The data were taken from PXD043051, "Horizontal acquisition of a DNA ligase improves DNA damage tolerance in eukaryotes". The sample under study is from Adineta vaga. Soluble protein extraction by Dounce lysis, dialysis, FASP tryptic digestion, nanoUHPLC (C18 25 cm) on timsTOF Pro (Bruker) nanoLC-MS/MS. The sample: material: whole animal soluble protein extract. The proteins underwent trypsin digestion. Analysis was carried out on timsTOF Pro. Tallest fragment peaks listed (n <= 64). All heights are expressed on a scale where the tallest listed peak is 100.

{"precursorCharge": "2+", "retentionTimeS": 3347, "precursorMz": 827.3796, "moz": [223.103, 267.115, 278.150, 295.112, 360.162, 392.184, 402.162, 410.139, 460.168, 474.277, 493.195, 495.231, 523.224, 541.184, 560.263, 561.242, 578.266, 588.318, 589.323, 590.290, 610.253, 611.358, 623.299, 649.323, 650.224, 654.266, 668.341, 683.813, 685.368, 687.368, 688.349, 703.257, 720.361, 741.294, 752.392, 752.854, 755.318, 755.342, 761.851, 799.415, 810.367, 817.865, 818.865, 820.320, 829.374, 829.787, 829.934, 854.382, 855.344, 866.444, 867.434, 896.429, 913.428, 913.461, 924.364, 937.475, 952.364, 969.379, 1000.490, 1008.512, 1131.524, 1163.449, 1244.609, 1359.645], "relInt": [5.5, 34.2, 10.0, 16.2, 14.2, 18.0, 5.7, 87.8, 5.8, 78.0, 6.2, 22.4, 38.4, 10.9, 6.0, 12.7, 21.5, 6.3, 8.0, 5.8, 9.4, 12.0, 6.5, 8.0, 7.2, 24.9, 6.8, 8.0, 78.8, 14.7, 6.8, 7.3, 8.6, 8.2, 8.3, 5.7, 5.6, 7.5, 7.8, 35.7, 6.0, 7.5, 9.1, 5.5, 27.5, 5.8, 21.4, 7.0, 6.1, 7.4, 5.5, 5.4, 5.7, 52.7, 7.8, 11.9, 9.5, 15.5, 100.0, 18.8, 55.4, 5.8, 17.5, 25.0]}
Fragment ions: 267.115 (a2) | 278.150 (y2) | 295.112 (b2) | 360.162 (int(DLM)) | 392.184 (int(YDL)) | 410.139 (b3) | 474.277 (y4) | 495.231 (a4) | 523.224 (b4) | 588.318 (y5) | 654.266 (b5) | 668.341 (y6-17) | 685.368 (y6) | 741.294 (b6) | 752.854 (y13-18(2+)) | 761.851 (y13(2+)) | 799.415 (y7) | 818.865 (precursor-17(2+)) | 855.344 (b7) | 896.429 (y8-17) | 913.461 (y8) | 952.364 (b8-17) | 969.379 (b8) | 1000.490 (y9) | 1131.524 (y10) | 1163.449 (b10-17) | 1244.609 (y11) | 1359.645 (y12)
ID: MYDLMSNNPNPVMK
Match probability: 0.99
PTMs: none
Molecular formula: C70H112N18O22S3
Monoisotopic mass: 1652.7361 Da
Precursor mass error: +5.2 ppm
Explained intensity: 70%
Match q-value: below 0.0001
Measured neutral mass: 1652.745 Da